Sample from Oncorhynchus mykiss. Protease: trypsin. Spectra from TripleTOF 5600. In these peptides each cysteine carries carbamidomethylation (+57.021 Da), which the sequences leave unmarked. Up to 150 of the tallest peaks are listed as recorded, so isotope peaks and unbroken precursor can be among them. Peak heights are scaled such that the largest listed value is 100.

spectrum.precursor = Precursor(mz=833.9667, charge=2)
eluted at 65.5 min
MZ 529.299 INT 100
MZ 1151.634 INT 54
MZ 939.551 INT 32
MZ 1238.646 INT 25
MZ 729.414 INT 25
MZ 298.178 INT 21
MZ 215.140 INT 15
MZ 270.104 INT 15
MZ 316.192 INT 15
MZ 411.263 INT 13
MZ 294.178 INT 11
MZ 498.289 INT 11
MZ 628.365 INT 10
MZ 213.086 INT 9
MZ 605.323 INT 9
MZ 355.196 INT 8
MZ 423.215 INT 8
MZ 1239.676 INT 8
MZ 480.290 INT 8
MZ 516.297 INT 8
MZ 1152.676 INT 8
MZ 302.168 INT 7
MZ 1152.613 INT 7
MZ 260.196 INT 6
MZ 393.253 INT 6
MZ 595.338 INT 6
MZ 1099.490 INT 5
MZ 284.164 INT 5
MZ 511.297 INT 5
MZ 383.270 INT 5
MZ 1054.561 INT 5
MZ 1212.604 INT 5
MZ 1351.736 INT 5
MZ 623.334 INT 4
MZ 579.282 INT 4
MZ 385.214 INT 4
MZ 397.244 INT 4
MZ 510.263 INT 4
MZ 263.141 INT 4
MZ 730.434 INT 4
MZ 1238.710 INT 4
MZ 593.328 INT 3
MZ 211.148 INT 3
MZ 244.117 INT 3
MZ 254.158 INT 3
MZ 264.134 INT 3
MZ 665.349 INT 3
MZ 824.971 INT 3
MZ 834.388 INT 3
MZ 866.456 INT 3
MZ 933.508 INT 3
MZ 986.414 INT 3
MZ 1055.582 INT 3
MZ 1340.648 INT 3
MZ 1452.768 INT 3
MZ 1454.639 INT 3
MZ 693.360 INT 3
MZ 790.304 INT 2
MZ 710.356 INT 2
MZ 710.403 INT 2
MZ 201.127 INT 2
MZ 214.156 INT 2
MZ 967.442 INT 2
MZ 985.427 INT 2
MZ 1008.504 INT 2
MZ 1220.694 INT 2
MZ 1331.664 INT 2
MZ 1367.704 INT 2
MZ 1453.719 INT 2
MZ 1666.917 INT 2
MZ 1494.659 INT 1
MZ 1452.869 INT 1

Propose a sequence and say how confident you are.
TLTLSPDPITVPGDLK
Probability: 0.99

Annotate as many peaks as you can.
529.30 y5 | 1151.63 y11 | 939.55 y9 | 1238.65 y12 | 729.41 y7 | 298.18 b3-H2O | 215.14 b2 | 316.19 b3 | 411.26 b4-H2O | 498.29 b5-H2O | 628.37 y6 | 213.09 PD internal | 355.20 TVPG internal | 516.30 b5 | 302.17 TLS internal | 260.20 y2 | 595.34 b6-H2O | 511.30 y5-H2O | 1054.56 y10 | 1351.74 y13 | 623.33 PDPITV internal | 824.97 precursor-H2O 2+ | 1452.77 y14 | 1666.92 precursor